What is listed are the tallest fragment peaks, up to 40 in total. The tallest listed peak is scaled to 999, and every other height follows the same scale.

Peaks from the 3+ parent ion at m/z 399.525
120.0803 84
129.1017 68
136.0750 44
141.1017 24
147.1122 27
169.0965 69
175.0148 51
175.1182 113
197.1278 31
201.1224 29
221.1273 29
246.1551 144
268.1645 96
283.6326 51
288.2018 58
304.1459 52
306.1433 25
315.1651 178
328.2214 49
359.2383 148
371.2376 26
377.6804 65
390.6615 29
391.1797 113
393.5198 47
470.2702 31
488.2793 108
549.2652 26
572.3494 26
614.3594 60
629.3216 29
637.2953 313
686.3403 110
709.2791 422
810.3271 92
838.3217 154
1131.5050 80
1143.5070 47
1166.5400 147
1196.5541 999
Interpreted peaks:
m/z 175.1182: y1 +R
m/z 246.1551: y2 +A
m/z 359.2383: y3 +L
m/z 488.2793: y4 +E
m/z 709.2791: b6
m/z 838.3217: b7 +E
m/z 470.2702: y4-H2O
m/z 810.3271: a7
m/z 393.5198: prec-H2O^3
m/z 1196.5541: prec
Ranked matches:
1. SQIVQDELAR + a calcium ion in place of two protons (+37.947 Da) (site open) (0.40)

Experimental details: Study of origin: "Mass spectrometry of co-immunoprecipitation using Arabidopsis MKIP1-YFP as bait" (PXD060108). The biological material was derived from Arabidopsis thaliana. Conditions of this sample: strain: Col-0; extract: anti-YFP co-immunoprecipitate. Digestion: trypsin. Measured on Q Exactive. Peaks come from MaxQuant's processed lists, in which most multiply charged fragments are given as 1+.